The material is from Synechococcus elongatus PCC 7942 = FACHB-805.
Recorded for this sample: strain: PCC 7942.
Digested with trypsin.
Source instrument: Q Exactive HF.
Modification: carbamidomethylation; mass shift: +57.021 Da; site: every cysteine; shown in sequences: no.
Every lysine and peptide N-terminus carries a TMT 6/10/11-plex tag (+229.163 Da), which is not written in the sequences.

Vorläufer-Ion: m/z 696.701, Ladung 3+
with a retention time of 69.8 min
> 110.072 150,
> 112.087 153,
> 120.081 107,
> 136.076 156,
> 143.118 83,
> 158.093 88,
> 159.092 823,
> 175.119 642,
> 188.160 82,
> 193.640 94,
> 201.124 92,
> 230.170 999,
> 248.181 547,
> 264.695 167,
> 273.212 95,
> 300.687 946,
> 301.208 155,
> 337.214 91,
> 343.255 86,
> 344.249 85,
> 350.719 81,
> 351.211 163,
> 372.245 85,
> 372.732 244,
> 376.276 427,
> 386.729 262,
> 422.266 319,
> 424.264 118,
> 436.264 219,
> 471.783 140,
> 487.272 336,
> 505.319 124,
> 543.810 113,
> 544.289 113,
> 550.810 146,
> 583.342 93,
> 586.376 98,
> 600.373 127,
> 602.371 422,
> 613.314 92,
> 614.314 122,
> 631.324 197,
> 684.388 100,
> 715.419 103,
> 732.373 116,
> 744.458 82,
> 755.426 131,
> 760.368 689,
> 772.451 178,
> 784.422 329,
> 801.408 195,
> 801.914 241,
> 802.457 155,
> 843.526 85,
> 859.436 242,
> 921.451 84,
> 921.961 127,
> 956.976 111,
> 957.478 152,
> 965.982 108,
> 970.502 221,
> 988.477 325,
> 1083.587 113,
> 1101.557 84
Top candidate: AADGSEVELWGLWNRR
ID confidence: very strong
Close rivals: none close
Molecular formula: C90[13C]4H143N26[15N]O27; Intensity explained: 49%; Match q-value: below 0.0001; Taxon: Synechococcus elongatus; Precursor neutral mass: 2087.081 Da; Order not fixed by the main ion series: W10-R15
Marked peaks: 175.119 [y1 +R], 550.810 [y8++], 801.408 [y13++], 301.208 [b1 +A], 372.245 [b2 +A], 487.272 [b3 +D], 544.289 [b4 +G], 631.324 [b5 +S], 760.368 [b6 +E], 859.436 [b7 +V], 988.477 [b8 +E], 1101.557 [b9 +L], 158.093 [y1-NH3], 614.314 [y4-NH3], 784.422 [y6-NH3], 970.502 [y7-NH3], 1083.587 [y8-NH3], 613.314 [b5-H2O], 273.212 [a1], 344.249 [a2], 732.373 [a6], 112.087 [Imm-R-NH3], 159.092 [Imm-W], 230.170 [tag ion], 801.914 [y13++ isotope]